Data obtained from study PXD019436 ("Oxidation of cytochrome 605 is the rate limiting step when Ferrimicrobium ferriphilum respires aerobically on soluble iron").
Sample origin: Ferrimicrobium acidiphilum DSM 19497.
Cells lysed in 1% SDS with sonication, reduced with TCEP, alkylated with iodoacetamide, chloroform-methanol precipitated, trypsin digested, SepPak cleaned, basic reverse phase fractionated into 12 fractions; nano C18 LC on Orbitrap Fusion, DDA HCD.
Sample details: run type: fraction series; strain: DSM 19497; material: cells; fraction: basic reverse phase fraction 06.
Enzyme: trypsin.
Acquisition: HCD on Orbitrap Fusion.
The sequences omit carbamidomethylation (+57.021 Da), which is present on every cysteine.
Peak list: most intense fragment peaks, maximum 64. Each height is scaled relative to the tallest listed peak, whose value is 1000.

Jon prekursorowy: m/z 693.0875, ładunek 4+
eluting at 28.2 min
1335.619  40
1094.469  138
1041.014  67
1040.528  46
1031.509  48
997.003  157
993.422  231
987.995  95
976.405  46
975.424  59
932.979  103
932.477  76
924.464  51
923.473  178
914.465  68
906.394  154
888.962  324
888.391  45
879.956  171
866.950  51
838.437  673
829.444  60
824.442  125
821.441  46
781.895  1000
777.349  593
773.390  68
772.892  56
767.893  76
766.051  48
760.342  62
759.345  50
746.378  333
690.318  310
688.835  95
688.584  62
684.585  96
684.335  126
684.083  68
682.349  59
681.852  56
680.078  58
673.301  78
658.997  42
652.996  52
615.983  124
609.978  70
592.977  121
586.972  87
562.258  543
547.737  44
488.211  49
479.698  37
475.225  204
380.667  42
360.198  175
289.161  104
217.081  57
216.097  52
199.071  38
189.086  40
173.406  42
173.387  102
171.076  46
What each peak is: y3 289.161, y4 360.198, y5 475.225, y6 562.258, y7 690.318, y8 777.349, y9 906.394, y10 993.422, y11 1094.469, y11^2 547.737, b7 821.441, b13^2 681.852, b14^2 746.378, b15^2 781.895, b16^2 838.437, b17^2 888.962, b17^3 592.977, b18^2 932.477, b19^2 997.003, y8-H2O 759.345, y8-NH3^2 380.667, y9-H2O 888.391, y10-H2O 975.424, y10-NH3 976.405, y10-H2O^2 488.211, b15-H2O^2 772.892, b15-NH3^2 773.390, b17-H2O^2 879.956, b18-H2O^2 923.473, b19-H2O^2 987.995, b20-H2O^2 1031.509, prec-H2O^4 688.584, prec-NH3^4 688.835, internal TS-H2O 171.076, internal TS 189.086, internal TD-H2O 199.071, internal SQ 216.097, internal TD 217.081, b13^2 isotope 682.349, b18^2 isotope 932.979
Best match: KVYTLTDAGRGEAEALTSESQSDAGGR, 99%
PTMs: none
Monoisotopic mass: 2768.3213 Da
Backbone bonds with an ion: 13 of 26
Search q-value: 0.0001
Neutral mass: 2768.321 Da